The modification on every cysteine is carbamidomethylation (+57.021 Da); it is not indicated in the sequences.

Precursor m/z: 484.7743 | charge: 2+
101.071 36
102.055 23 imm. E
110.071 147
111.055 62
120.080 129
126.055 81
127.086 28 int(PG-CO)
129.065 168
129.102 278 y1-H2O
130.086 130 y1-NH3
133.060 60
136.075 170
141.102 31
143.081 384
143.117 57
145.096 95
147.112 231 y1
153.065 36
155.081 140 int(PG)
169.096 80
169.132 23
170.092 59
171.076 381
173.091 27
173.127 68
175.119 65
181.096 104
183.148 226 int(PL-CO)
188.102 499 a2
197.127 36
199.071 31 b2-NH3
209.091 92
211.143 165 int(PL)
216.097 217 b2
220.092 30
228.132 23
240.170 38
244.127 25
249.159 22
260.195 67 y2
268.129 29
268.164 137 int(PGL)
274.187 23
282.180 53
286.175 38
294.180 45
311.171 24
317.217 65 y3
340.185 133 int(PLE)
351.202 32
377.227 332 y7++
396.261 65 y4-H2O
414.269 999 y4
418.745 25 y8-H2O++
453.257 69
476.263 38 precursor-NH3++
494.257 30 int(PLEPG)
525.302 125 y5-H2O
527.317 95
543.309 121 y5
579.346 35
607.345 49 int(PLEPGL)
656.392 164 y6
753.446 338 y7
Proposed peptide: NTPLEPGLK
Match confidence: secure, 99%
Modifications: none
Chemical formula: C43H73N11O14
Precursor error: +0.2 ppm
Explained intensity: 61%
Backbone bonds with an ion: 7 of 8
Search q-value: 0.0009
Residues whose order the peaks leave open: N1-T2

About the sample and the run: The protease here was trypsin. The measurements used Q Exactive as the mass spectrometer and HCD for fragmentation.